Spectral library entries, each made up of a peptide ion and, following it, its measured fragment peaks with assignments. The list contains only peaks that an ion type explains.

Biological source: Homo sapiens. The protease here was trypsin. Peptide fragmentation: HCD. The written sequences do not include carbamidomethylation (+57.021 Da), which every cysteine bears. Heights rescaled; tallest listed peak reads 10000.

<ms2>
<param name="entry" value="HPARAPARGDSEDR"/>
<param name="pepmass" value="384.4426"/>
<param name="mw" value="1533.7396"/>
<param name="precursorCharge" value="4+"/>
<masses>110.07 112.09 158.09 175.12 290.15 434.22 466.57 501.73 506.22 537.25 606.79 642.31 678.27</masses>
<heights>8643 760 446 3188 2036 487 10000 831 1522 706 704 2056 807</heights>
<label>"Imm-H" "Imm-R-NH3" "y1-NH3" "y1" "y2" "y12^3+" "y13^3+" "y9^2+" "y4" "y10^2+" "y11-NH3^2+" "y12-NH3^2+" "y6"</label>
</ms2>
Certainty: high

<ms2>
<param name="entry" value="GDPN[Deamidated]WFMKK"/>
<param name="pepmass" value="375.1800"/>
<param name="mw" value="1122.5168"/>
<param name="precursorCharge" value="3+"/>
<masses>120.08 129.10 130.09 145.06 147.11 159.09 173.06 213.09 260.14 274.12 275.21 302.11 317.83 406.25 427.72 449.18 476.24 553.32 739.40 854.43</masses>
<heights>10000 6279 2659 2371 4275 795 2749 1871 842 1132 1241 1053 1974 873 1055 656 1438 1293 1097 1442</heights>
<label>"Imm-F" "y1-H2O" "y1-NH3" "a2" "y1" "Imm-W" "b2" "DP internal" "MK internal" "N[Deamidated]W-CO internal" "y2" "N[Deamidated]W internal" "y7^3+" "y3" "y6^2+" "N[Deamidated]WF internal" "y7^2+" "y4" "y5" "y6"</label>
</ms2>
Certainty: high

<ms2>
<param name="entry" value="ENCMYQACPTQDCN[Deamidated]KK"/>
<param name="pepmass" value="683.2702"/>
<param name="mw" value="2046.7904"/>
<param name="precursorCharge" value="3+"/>
<masses>226.08 292.13 386.11 496.23 550.27 576.25 611.77 666.79 667.28 757.33 822.85 894.40 902.87 991.45 1151.48 1222.52</masses>
<heights>3055 2030 6445 3145 1121 2612 925 2112 4258 4315 2031 970 1996 10000 2573 2659</heights>
<label>"b2-H2O" "YQ internal" "b3-H2O" "y8^2+" "y4" "y9^2+" "y10^2+" "y11-H2O^2+" "y11-NH3^2+" "y12^2+" "y13^2+" "y7" "y14^2+" "y8" "y9" "y10"</label>
</ms2>
Certainty: high

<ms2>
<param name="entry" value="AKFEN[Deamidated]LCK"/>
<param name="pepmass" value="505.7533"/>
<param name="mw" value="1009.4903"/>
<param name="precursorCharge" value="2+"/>
<masses>183.11 200.14 277.12 289.13 290.12 307.14 329.19 347.21 392.14 420.23 461.72 470.23 535.26 646.29 664.30 704.36 811.36</masses>
<heights>400 1248 237 370 185 2849 678 259 973 1569 417 1438 1576 695 2003 246 10000</heights>
<label>"b2-NH3" "b2" "FE internal" "y2-H2O" "y2-NH3" "y2" "b3-H2O" "b3" "FEN[Deamidated] internal" "y3" "y7-NH3^2+" "y7^2+" "y4" "y5-H2O" "y5" "b6" "y6"</label>
</ms2>
Certainty: high

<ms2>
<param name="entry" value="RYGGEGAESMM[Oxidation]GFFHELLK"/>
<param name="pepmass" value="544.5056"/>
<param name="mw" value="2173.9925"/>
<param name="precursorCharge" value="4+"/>
<masses>101.07 102.06 104.05 120.08 129.07 129.10 130.09 147.11 187.07 260.20 310.64 377.19 434.21 495.77 502.32 535.26 537.29 563.26 569.29 592.28 602.26 620.28 634.81 639.39 646.33 663.32 678.33 691.32 733.85 742.85 786.45 820.36 990.54 1137.58</masses>
<heights>1272 5107 1034 2083 990 2053 1960 3206 924 1633 941 909 3740 1244 1005 1715 1576 4006 3247 1370 995 10000 1444 1373 1399 2208 2849 4304 1510 978 1732 1273 2874 845</heights>
<label>"GA-CO internal" "Imm-E" "Imm-M" "Imm-F" "GA internal" "y1-H2O" "y1-NH3" "y1" "GE internal" "y2" "b6^2+" "b3" "b4" "y8^2+" "y4" "a5" "y9-CH4SO^2+" "b5" "y9^2+" "a6" "b6-H2O" "b6" "y10^2+" "y5" "y11-CH4SO^2+" "a7" "y11^2+" "b7" "y12-H2O^2+" "y12^2+" "y6" "b8" "y8" "y9"</label>
</ms2>
Certainty: high

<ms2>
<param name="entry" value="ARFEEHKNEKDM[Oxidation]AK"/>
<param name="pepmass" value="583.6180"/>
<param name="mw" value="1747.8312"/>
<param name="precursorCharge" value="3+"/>
<masses>110.07 129.10 130.09 147.11 211.12 218.15 301.19 365.18 385.68 416.21 449.73 458.25 476.26 480.21 490.24 504.25 506.75 562.28 571.27 605.30 633.30 635.32 683.83 692.83 737.35 742.36 770.36 787.39 851.39 898.45 915.49</masses>
<heights>2595 10000 2133 2993 1869 1553 1875 1260 1492 1058 5303 1097 1025 1270 1006 2888 1614 5693 1394 2148 7993 1169 1445 1317 1129 2783 6855 4370 2969 970 1345</heights>
<label>"Imm-H" "y1-H2O" "y1-NH3" "y1" "b2-NH3" "y2" "y3-CH4SO" "y3" "b6^2+" "y4-CH4SO" "b7^2+" "y8-CH4SO^2+" "a4" "y4" "y8^2+" "b4" "b8^2+" "prec-CH4SO^3+" "b9^2+" "a5" "b5" "b10^2+" "b11-H2O^2+" "b11^2+" "y6" "a6" "b6" "y7-CH4SO" "y7" "b7" "y8-CH4SO"</label>
</ms2>
Certainty: high